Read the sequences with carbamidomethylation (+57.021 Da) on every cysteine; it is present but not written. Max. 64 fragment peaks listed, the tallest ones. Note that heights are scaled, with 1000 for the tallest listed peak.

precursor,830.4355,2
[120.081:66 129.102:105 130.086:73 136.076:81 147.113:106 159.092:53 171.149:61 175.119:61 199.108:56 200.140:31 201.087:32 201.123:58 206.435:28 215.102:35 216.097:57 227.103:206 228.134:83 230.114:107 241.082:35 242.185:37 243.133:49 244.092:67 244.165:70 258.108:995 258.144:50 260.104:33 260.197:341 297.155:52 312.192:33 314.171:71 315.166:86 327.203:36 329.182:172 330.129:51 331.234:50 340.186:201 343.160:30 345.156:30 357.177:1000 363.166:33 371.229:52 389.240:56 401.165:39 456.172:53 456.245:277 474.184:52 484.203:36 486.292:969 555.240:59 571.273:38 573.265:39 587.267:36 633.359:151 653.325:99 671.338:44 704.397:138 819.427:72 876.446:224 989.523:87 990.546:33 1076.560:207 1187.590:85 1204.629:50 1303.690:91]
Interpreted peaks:
147.113,y1+
260.197,y2+
389.240,y3+
486.292,y4+
633.359,y5+
704.397,y6+
819.427,y7+
876.446,y8+
989.523,y9+
1076.560,y10+
1204.629,y11+
1303.690,y12+
258.108,b2+
357.177,b3+
456.245,b4+
671.338,b6+
129.102,y1-H2O+
130.086,y1-NH3+
242.185,y2-H2O+
371.229,y3-H2O+
1187.590,y11-NH3+
653.325,b6-H2O+
230.114,a2+
329.182,a3+
199.108,int PE-CO
200.140,int VQ-CO
201.123,int SL
216.097,int QS
227.103,int PE
228.134,int VQ
243.133,int EL
244.092,int GDA
258.144,int SLG
297.155,int VQS-H2O
315.166,int VQS
327.203,int VVQ
340.186,int PEL
120.081,Imm-F
Peptide call: (+43.01)-DVVVQSLGDAFPELK, 0.99
Mass error: +2.9 ppm
Bonds covered: 13 of 14
Precursor neutral mass: 1658.856 Da
Order not shown by the fragments: D1-V2

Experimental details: Source species: Homo sapiens. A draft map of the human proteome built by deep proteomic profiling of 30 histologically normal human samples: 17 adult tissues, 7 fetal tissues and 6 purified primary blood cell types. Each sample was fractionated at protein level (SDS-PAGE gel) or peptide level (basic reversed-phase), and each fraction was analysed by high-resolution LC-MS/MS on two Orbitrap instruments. Experimental condition: clinical group: histologically normal; time: adult; material: CD4+ T cells; extract: basic reversed-phase peptide fractionation; method: basic reversed-phase fractionation, LTQ Orbitrap Elite; fraction: 24. Ion dissociation was performed by HCD.